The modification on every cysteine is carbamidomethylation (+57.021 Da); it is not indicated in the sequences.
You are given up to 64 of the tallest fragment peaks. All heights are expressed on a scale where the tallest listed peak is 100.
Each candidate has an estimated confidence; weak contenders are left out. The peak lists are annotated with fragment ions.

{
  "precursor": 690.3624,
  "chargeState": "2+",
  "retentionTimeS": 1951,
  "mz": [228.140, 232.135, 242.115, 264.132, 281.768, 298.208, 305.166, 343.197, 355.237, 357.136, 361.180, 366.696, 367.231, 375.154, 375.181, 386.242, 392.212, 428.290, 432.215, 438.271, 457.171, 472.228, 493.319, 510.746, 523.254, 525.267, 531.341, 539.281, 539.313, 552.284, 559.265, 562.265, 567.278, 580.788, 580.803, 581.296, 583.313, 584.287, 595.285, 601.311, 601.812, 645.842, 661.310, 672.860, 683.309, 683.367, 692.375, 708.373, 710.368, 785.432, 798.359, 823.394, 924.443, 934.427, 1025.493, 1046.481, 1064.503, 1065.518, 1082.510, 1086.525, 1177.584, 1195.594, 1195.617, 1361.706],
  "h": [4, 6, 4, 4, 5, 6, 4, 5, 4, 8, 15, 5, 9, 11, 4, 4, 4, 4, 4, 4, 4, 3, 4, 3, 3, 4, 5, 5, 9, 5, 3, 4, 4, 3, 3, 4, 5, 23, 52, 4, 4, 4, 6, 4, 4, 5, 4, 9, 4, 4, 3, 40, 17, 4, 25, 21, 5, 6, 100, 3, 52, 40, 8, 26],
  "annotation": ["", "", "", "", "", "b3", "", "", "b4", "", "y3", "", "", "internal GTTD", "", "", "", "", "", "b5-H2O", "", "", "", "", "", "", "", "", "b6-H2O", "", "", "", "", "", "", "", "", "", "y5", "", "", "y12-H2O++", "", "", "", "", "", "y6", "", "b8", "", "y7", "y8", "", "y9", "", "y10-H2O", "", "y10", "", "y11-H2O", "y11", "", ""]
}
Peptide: ALIGTTDIAYEGR (confidence 98%)
Modifications: none; Elemental formula: C60H98N16O21; Calculated monoisotopic mass: 1378.7092 Da; Matched intensity: 60%; Bonds covered: 8 of 12; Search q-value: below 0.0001; Protein: D-erythritol 1-phosphate dehydrogenase (eryB, Q2YIQ2); Species: Brucella abortus; Residues whose order the peaks leave open: A1-L2, A9-Y10, E11-R13

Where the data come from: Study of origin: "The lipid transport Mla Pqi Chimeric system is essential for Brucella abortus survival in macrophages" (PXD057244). The sample material stems from Brucella abortus. Sample details: material: cell lysate; extract: Strep-tag affinity pull-down of MpcA (MagStrep XT beads). Cleavage enzyme: trypsin. Measured on timsTOF Pro.